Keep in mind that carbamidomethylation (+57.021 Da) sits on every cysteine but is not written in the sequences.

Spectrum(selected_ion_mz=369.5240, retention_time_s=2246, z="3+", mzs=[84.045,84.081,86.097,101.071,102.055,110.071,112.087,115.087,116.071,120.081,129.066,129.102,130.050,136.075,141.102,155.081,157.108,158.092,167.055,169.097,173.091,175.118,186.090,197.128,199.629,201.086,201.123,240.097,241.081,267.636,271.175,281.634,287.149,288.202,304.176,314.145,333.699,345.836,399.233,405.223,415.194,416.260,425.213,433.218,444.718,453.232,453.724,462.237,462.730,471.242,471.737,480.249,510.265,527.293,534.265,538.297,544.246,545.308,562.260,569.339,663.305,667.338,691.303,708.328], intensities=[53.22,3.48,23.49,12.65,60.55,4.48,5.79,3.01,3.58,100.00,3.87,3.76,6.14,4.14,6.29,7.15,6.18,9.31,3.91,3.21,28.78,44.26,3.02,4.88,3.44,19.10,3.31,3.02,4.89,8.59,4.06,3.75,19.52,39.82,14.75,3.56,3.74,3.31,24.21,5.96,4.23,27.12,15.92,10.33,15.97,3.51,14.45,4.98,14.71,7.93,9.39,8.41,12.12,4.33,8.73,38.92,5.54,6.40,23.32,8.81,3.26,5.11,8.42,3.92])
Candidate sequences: {"FREEEQLR": 0.99}
PTMs: none
Formula: C47H75N15O16
Calculated monoisotopic mass: 1105.5516 Da
Explained intensity: 66%
Source protein: Trichohyalin (TCHH, Q07283)
Protein's organism: Homo sapiens
Neutral mass: 1105.550 Da
Order not fixed by the main ion series: none
Fragment matches: Imm-E-H2O at 84.045; Imm-L/I at 86.097; Imm-Q at 101.071; Imm-E at 102.055; Imm-R-NH3 at 112.087; Imm-F at 120.081; y1-H2O at 157.108; y1-NH3 at 158.092; y1 at 175.118; y2-NH3 at 271.175; b4++ at 281.634; b2-NH3 at 287.149; y2 at 288.202; b2 at 304.176; y3-NH3 at 399.233; a3 at 405.223; internal REE at 415.194; y3 at 416.260; b3 at 433.218; y7-H2O++ at 471.242; y7-NH3++ at 471.737; y7++ at 480.249; y4-H2O at 527.293; a4 at 534.265; b4-H2O at 544.246; b4 at 562.260; a5 at 663.305; b5 at 691.303

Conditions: Organism(s): Homo sapiens. Experimental condition: material: reconstructed human epidermis. Digestion enzyme: trypsin. Data were collected on Q Exactive HF.